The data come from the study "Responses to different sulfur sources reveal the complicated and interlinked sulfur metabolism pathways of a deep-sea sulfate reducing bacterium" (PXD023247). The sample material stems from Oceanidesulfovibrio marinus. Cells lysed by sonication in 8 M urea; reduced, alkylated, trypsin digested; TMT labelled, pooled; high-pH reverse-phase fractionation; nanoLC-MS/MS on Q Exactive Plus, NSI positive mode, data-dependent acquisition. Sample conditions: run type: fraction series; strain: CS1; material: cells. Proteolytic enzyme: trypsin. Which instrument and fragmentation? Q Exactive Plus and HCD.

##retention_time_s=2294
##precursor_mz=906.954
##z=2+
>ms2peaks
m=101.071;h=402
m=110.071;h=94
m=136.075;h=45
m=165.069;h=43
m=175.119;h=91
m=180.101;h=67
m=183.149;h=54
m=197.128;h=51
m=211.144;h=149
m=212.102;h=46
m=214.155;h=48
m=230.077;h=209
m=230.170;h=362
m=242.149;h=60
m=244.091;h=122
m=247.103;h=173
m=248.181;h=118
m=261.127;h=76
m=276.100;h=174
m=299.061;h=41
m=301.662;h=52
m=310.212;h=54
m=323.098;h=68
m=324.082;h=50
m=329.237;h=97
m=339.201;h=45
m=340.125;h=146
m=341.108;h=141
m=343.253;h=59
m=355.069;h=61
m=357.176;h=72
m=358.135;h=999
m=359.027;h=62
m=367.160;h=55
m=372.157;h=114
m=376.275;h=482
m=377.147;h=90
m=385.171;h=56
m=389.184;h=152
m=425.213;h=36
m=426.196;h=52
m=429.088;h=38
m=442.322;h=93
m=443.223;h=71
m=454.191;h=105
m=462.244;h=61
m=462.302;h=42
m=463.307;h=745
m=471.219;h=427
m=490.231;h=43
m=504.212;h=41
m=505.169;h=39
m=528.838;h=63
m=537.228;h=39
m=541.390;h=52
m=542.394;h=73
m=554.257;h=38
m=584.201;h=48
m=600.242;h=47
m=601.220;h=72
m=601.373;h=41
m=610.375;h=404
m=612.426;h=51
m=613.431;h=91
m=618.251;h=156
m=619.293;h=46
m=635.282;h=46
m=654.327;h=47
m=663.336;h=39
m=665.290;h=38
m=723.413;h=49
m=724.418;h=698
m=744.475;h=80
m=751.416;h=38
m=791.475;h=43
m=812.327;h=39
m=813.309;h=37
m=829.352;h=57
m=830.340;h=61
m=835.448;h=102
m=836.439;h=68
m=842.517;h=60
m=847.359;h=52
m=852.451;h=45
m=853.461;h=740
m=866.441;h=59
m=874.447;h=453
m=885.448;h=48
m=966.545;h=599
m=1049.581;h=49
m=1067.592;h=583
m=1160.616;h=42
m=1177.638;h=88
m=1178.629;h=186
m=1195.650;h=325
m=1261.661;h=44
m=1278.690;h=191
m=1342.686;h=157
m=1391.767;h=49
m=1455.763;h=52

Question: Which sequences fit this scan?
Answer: NDQLM(+15.99)QTLENFSK(+229.16) (confident)

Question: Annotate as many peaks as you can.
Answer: 101.071: Imm-Q; 214.155: int(QL-CO); 230.077: b(2); 230.170: intact tag; 242.149: int(QL); 244.091: int(DQ); 261.127: int(LM(+15.99)); 276.100: int(M(+15.99)Q); 340.125: b(3)-H2O; 341.108: b(3)-NH3; 357.176: int(DQL); 358.135: b(3); 376.275: y(1); 377.147: int(M(+15.99)QT); 389.184: int(QLM(+15.99)); 443.223: a(4); 454.191: b(4)-NH3; 463.307: y(2); 471.219: b(4); 490.231: int(LM(+15.99)QT); 504.212: int(DQLM(+15.99)); 554.257: b(5)-CH4SO; 600.242: b(5)-H2O; 610.375: y(3); 618.251: b(5); 663.336: y(9)-NH3 2+; 724.418: y(4); 829.352: b(7)-H2O; 830.340: b(7)-NH3; 835.448: y(5)-H2O; 836.439: y(5)-NH3; 847.359: b(7); 853.461: y(5); 966.545: y(6); 1049.581: y(7)-H2O; 1067.592: y(7); 1177.638: y(8)-H2O; 1178.629: y(8)-NH3; 1195.650: y(8); 1278.690: y(9)-CH4SO; 1342.686: y(9); 1391.767: y(10)-CH4SO; 1455.763: y(10)

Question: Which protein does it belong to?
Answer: VCBS repeat-containing protein (E8L03_15220, A0ABX6NKH0), residues 133 to 145 (not unique: other genes encoding it, 1).

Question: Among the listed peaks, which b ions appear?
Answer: b2, b3, b4, b5 and b7.